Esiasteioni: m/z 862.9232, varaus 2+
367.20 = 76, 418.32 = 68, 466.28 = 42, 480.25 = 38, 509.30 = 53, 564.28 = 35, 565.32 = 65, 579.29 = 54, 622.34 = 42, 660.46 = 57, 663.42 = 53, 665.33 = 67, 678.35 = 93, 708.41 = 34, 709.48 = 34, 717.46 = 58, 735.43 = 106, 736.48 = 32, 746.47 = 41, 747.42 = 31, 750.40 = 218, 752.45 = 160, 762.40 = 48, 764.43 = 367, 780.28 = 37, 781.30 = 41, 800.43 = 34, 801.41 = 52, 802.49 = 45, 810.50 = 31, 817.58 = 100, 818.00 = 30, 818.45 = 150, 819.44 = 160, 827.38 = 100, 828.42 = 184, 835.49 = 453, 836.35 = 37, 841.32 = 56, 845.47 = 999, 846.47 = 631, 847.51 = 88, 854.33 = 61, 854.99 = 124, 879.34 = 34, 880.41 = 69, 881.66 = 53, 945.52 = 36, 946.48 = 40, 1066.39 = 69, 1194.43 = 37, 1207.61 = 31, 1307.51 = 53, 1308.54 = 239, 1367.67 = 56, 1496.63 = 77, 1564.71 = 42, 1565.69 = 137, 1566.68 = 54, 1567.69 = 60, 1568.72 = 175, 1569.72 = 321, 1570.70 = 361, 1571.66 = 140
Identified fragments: 780.28 (y6), 879.34 (y7 +V), 1307.51 (y11), 418.32 (b1 +[+304.2071]-L), 660.46 (b3 +NQ), 717.46 (b4 +G), 945.52 (b6 +EV), 762.40 (y6-H2O), 828.42 (b5-H2O), 818.45 (a5)
ID: [+304.2071]-LNQGEVC[+57.0215]TC[+57.0215]PSR
Estimated confidence: 0.50
Other possibilities: none of these - 0.50
Precursor neutral mass: 1723.832 Da

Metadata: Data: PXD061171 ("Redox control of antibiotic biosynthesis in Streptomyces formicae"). Organism(s): Streptomyces formicae. The sample: material: whole-cell biomass; medium: SFM agar; time: 5 days growth. The protease used was trypsin. MS2 spectra: CID, acquired on Orbitrap Eclipse. The fragment scans are low resolution (about ±0.5 m/z).